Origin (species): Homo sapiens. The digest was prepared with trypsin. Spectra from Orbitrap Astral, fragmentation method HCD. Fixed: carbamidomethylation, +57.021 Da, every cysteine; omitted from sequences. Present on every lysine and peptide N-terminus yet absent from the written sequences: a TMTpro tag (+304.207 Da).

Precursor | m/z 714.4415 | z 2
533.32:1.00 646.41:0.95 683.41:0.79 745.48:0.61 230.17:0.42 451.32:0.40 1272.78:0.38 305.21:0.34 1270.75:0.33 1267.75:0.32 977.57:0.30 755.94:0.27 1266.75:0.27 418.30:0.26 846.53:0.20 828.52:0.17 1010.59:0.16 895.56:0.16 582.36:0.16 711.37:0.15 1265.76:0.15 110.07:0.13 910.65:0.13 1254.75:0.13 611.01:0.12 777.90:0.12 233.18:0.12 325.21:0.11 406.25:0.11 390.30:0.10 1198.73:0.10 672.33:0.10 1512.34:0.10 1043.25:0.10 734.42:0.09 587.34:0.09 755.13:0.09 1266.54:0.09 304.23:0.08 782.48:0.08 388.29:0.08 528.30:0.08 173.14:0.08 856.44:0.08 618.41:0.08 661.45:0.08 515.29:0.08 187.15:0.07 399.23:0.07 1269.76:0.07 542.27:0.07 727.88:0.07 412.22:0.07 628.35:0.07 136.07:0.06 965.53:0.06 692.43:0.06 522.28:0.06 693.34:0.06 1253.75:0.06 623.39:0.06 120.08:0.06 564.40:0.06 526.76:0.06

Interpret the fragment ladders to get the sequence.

Precursor: m/z 714.4415; charge: 2+; neutral mass: 1426.868 Da.

y series read C-terminus first; origin at water plus a proton (19.018):
y1 451.32: +432.30 = K(+304.21)
y2 582.36: +131.04 = M
y3 683.41: +101.05 = T
y4 782.48: +99.07 = V
y5 895.56: +113.08 = L/I
y6 1010.59: +115.03 = D
Whole peptide (MH+) minus the last y ion: 417.29 = L/I with the terminal +304.21

b series, read from the N-terminus, starting from a proton (1.007):
b1 418.30: +417.29 = L/I with the terminal +304.21
b2 533.32: +115.02 = D
b3 646.41: +113.09 = L/I
b4 745.48: +99.07 = V
b5 846.53: +101.05 = T
b6 977.57: +131.04 = M
Last b ion to MH+ minus water: 432.30 = K(+304.21)

We match the spectrum to LDLVTMK, calculated mass 1426.871 Da. The ladders do not distinguish L from I.

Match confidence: almost certain
Annotation: y1 451.32 | y2 582.36 | y3 683.41 | y4 782.48 | y5 895.56 | y6 1010.59 | b1 418.30 | b2 533.32 | b3 646.41 | b4 745.48 | b5 846.53 | b6 977.57 | b5-H2O 828.52 | a1 390.30 | a3 618.41 | intact tag 305.21